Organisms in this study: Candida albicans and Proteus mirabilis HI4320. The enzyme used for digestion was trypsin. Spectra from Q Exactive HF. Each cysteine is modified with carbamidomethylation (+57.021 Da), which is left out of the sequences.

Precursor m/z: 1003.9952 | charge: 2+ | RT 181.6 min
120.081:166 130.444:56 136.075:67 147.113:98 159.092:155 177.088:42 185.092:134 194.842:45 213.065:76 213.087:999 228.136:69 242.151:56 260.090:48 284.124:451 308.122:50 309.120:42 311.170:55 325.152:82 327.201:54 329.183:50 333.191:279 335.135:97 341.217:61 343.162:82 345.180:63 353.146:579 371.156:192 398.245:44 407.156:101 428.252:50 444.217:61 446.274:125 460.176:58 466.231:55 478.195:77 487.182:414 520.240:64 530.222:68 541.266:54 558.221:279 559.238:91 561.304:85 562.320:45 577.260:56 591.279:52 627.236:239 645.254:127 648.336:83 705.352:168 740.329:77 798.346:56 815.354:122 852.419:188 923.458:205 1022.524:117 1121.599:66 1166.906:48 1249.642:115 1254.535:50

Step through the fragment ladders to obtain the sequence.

The precursor ion at m/z 1003.9952 carries charge 2+, so its neutral mass is 2005.976 Da.

y fragments, read from the C-terminus, starting with one water and one proton (19.018):
y1 147.113: +128.095 = K
y2 333.191: +186.078 = W
y3 446.274: +113.083 = L/I
y4 561.304: +115.030 = D
y5 648.336: +87.032 = S
y6 705.352: +57.016 = G
y7 852.419: +147.067 = F
y8 923.458: +71.039 = A
y9 1022.524: +99.066 = V
y10 1121.599: +99.075 = V
y(n) 1249.642: +128.043 = a gap consistent with Q, or A + G
What remains between the final y ion and the whole peptide (MH+)? 757.34 = residues left unassigned

The b-ion series, read from the N-terminus, with a start of 1.007 (one proton):
b(n) 487.182: +486.175 = residues left unassigned
b(n) 558.221: +71.039 = A
b(n) 645.254: +87.033 = S
b(n) 815.354: +170.100 = a gap consistent with A + V, or G + L/I

Given the precursor mass, the b ion at 645.254 and the y ion at 1249.642 break bonds that are 113.09 apart: L/I
Given the precursor mass, the b ion at 815.354 and the y ion at 1249.642 break bonds that are 57.01 apart: G
Given the precursor mass, the b ion at 815.354 and the y ion at 1121.599 break bonds that are 71.04 apart: A

Reading, N- to C-terminus: [gap 486.175]ASLGAVVAFGSDLWK (unresolved stretches are given as masses). L = Leu or Ile.

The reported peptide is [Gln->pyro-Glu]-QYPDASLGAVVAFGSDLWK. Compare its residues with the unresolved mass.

The gap of 486.175 is [Gln->pyro-Glu]-QYPD, calculated 486.175.
The peptide's calculated mass is 2005.979 Da.

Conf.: 0.99
Peak assignments: 120.081 [imm. F], 136.075 [imm. Y], 147.113 [y1], 159.092 [imm. W], 185.092 [internal PD-CO], 213.087 [internal PD], 228.136 [internal GAV], 242.151 [internal LGA], 284.124 [internal PDA], 327.201 [internal GAVV], 329.183 [internal ASLG], 333.191 [y2], 341.217 [internal LGAV], 371.156 [internal PDAS], 407.156 [internal FGSD], 446.274 [y3], 487.182 [b4], 530.222 [a5], 558.221 [b5], 561.304 [y4], 627.236 [b6-H2O], 645.254 [b6], 648.336 [y5], 705.352 [y6], 740.329 [b7-H2O], 798.346 [b8-NH3], 815.354 [b8], 852.419 [y7], 923.458 [y8], 1022.524 [y9], 1121.599 [y10], 1249.642 [y12]